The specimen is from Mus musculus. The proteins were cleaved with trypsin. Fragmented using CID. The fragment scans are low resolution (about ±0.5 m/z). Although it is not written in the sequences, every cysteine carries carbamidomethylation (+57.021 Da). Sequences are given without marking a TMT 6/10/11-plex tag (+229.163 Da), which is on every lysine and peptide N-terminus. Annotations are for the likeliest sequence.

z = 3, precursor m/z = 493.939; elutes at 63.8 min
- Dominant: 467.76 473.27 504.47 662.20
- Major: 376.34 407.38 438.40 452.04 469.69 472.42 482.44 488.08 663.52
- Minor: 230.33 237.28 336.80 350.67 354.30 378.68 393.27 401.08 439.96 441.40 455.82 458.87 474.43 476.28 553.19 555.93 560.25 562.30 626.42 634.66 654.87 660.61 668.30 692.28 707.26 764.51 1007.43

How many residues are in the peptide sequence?
Residue count: 9.

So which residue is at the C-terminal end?
Lysine (K).

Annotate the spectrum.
{"504.47": "b7^2+", "473.27": "y2", "488.08": "p-H2O^3+", "376.34": "y1", "237.28": "y2^2+", "474.43": "y2 M+1", "707.26": "b4", "560.25": "b3", "553.19": "b8^2+", "1007.43": "b7", "764.51": "b5", "354.30": "b4^2+", "439.96": "b6^2+"}

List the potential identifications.
  ACVFGNEPK [0.99]

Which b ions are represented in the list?
b3, b4, b5, b6, b7 and b8.